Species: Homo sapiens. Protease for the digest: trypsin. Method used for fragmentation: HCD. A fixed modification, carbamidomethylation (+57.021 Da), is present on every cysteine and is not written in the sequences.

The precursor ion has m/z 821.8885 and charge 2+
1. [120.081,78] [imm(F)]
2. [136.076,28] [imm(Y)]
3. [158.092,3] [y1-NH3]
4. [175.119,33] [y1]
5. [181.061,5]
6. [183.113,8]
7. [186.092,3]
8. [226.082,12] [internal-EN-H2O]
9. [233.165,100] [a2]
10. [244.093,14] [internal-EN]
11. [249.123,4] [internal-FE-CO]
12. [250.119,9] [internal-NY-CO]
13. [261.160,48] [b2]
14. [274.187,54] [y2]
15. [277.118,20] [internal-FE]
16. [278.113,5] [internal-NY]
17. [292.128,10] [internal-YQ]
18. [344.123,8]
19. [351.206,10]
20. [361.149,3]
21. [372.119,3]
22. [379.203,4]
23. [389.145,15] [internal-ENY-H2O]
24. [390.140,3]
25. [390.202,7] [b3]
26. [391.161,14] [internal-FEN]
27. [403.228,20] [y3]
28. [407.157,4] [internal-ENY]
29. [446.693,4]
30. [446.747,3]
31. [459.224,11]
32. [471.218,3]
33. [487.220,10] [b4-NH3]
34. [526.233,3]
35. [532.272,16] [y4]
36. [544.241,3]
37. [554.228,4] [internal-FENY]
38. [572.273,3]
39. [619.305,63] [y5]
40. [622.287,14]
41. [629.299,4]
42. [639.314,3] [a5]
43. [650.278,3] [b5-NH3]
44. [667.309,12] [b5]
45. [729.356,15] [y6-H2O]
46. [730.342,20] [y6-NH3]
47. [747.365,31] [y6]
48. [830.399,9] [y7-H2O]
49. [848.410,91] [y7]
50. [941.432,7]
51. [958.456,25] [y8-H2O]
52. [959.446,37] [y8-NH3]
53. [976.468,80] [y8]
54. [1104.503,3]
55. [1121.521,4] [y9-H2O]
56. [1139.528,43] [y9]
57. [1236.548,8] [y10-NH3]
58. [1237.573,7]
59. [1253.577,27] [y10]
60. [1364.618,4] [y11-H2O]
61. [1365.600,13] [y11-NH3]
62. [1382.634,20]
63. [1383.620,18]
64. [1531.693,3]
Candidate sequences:
  LFENYQTQSEEVR	0.99
Elemental formula: C71H107N19O26; Precursor mass error: -0.6 ppm; Bonds covered: 11 of 12; Protein: Coiled-coil domain-containing protein 68 (CCDC68, Q9H2F9); Position in protein: 134-146; Taxon: Homo sapiens; Precursor neutral mass: 1641.762 Da; Residues the ladder does not order: L1-F2